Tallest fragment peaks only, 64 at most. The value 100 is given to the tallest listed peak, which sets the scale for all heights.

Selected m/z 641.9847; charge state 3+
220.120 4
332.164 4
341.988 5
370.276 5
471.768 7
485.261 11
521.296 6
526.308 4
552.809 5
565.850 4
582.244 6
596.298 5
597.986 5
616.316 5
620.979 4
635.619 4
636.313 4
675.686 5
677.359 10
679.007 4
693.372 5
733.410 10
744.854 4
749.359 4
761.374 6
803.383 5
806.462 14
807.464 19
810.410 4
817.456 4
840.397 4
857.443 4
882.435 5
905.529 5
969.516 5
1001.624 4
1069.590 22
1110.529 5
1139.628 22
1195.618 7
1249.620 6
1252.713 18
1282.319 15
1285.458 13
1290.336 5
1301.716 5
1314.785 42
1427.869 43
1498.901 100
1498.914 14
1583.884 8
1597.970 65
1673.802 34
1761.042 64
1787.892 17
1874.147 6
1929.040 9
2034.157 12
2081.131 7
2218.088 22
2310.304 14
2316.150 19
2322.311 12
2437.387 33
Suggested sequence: no peptide assigned

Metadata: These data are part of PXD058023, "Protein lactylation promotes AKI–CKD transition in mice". Material from Mus musculus was analysed. Sample conditions: material: kidney. The digesting enzyme was trypsin. MS instrument: timsTOF Pro. Processing: isotope clusters collapsed and converted to charge 1; other peaks left as measured.